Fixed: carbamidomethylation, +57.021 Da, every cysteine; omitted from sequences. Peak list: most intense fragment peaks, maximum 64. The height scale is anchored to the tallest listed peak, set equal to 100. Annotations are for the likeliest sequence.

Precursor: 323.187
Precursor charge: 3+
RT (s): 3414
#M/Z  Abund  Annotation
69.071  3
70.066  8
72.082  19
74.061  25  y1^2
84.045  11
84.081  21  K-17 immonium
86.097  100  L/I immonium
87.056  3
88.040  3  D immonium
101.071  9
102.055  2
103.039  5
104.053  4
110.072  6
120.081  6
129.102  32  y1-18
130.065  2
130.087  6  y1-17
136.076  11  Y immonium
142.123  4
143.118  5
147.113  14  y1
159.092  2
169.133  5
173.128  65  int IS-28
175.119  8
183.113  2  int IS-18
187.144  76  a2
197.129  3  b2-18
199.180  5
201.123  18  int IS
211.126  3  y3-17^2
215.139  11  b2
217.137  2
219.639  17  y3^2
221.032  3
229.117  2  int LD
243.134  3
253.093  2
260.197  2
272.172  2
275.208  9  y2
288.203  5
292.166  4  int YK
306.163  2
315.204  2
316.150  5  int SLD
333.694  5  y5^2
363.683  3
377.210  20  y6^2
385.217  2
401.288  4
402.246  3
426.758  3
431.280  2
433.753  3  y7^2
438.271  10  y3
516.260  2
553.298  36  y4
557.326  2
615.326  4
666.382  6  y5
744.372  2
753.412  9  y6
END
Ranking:
1. TISLDYKK	0.99
Matched intensity: 77%
Bond coverage: 7 of 7

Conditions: The biological source of the sample is Homo sapiens. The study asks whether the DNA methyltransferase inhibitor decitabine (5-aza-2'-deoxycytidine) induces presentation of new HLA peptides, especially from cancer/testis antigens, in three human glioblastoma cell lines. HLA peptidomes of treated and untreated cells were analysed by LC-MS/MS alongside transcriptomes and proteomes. Sample details: material: glioblastoma cell line cells. Spectra were acquired by HCD fragmentation.